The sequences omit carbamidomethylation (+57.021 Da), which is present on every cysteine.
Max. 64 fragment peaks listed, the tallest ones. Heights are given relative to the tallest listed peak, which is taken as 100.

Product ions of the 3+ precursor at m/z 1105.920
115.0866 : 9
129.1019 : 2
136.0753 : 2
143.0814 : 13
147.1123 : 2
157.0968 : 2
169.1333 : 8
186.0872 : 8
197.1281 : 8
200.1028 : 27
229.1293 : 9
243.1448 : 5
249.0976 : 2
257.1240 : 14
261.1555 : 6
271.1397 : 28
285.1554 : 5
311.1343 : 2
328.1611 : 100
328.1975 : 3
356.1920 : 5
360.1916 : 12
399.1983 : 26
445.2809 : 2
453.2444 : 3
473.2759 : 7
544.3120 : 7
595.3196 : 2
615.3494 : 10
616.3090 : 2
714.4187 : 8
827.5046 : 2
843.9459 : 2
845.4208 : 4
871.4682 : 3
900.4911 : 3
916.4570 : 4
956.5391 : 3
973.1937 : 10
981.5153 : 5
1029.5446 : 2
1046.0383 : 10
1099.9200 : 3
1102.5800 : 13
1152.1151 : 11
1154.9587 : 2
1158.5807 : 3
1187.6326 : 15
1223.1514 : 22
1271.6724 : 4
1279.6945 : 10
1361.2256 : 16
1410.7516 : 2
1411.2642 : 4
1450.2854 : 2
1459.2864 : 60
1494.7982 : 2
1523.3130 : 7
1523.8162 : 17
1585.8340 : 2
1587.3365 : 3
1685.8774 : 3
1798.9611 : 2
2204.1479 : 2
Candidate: [Carbamyl]-VGAGAPVYLAAVLEYLTAEILELAGNAARDNK
Estimated confidence: 0.99
PTMs: carbamylation on the N-terminus | Intensity explained: 89% | Precursor neutral mass: 3314.738 Da
Fragment assignments: 115.0866 -> a1+; 129.1019 -> y1-H2O+; 136.0753 -> imm Y; 143.0814 -> b1+; 147.1123 -> y1+; 169.1333 -> int PV-CO; 186.0872 -> int NA; 197.1281 -> int PV; 200.1028 -> b2+; 243.1448 -> a3+; 257.1240 -> int NAA; 261.1555 -> y2+; 271.1397 -> b3+; 328.1611 -> b4+; 356.1920 -> int LAGN; 360.1916 -> int PVY; 399.1983 -> b5+; 473.2759 -> int PVYL; 544.3120 -> int PVYLA; 595.3196 -> b7+; 615.3494 -> int PVYLAA; 845.4208 -> y8+; 871.4682 -> b9+; 916.4570 -> y9+; 981.5153 -> y18++; 1029.5446 -> y10+; 1046.0383 -> y19++; 1099.9200 -> parent-H2O+++; 1102.5800 -> y20++; 1152.1151 -> y21++; 1158.5807 -> y11+; 1187.6326 -> y22++; 1223.1514 -> y23++; 1271.6724 -> y12+; 1279.6945 -> y24++; 1361.2256 -> y25++; 1410.7516 -> y26++; 1411.2642 -> y26++ iso1; 1450.2854 -> y27-H2O++; 1459.2864 -> y27++; 1494.7982 -> y28++; 1523.3130 -> y29++; 1523.8162 -> y29++ iso1; 1587.3365 -> y31++; 1685.8774 -> y16+; 1798.9611 -> y17+; 2204.1479 -> y20+

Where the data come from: The sample was taken from Homo sapiens. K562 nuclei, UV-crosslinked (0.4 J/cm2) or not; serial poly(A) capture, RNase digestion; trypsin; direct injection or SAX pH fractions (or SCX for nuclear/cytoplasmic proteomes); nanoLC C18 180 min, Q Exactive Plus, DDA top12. Sample details: strain: K562; material: nuclei; treatment: none (non-crosslinked control); extract: serial poly(A) RNA interactome capture; method: nanoLC-MS/MS Q Exactive Plus, data-dependent; fraction: strong anion exchange pH 11. Digested with trypsin. Fragmentation: HCD.